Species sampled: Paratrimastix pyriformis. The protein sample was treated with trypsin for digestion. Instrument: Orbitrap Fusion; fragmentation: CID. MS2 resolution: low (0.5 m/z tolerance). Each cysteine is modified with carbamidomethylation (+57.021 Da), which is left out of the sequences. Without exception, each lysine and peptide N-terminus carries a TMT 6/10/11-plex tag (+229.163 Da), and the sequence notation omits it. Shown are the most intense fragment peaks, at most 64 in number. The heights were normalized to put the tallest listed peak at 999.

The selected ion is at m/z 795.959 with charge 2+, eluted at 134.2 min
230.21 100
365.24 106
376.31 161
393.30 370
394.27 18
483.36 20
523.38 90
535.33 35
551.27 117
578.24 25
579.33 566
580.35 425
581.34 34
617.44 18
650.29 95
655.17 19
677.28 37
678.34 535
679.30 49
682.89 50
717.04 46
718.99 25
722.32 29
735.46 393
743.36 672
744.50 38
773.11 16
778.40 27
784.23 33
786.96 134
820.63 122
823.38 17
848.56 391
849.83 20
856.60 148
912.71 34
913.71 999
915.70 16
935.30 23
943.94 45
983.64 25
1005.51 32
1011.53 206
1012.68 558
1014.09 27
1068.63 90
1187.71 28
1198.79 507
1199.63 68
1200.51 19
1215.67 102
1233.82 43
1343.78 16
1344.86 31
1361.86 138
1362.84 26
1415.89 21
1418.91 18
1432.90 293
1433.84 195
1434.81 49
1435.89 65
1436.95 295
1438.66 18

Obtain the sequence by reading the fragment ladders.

The precursor at m/z 795.959, charge 2+, has a neutral mass of 1589.903 Da.

Starting from water plus a proton (19.018), the y series reads from the C-terminus:
y1 376.31: +357.29 = K(+229.16)
y2 523.38: +147.07 = F
y4 743.36: +219.98 = maybe G + Y; order not shown
y5 856.60: +113.24 = L/I
y6 913.71: +57.11 = G
y7 1012.68: +98.97 = V
y8 1198.79: +186.11 = W
Difference between MH+ and the last y ion: 392.12 = Y with the terminal +229.16

Stepping through the b ions from the N-terminus, beginning from a proton (1.007):
b1 393.30: +392.29 = Y with the terminal +229.16
b2 579.33: +186.03 = W
b3 678.34: +99.01 = V
b4 735.46: +57.12 = G
b5 848.56: +113.10 = L/I
b6 1011.53: +162.97 = Y
b7 1068.63: +57.10 = G
b8 1215.67: +147.04 = F
Subtract the last b ion from the whole peptide (MH+, less water): 357.23 = K(+229.16)

The match is the peptide YWVGIYGFK. Its calculated mass is 1589.901 Da. The steps do not tell L from I, so the letters chosen there are not shown by the ladders.

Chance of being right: 0.99
Identified fragments: 365.24 [a(1)], 376.31 [y(1)], 393.30 [b(1)], 394.27 [b(1) isotope], 523.38 [y(2)], 551.27 [a(2)], 579.33 [b(2)], 650.29 [a(3)], 678.34 [b(3)], 679.30 [b(3) isotope], 735.46 [b(4)], 743.36 [y(4)], 744.50 [y(4) isotope], 786.96 [prec-H2O++], 820.63 [a(5)], 848.56 [b(5)], 856.60 [y(5)], 913.71 [y(6)], 983.64 [a(6)], 1011.53 [b(6)], 1012.68 [y(7)], 1068.63 [b(7)], 1187.71 [a(8)], 1198.79 [y(8)], 1199.63 [y(8) isotope], 1215.67 [b(8)]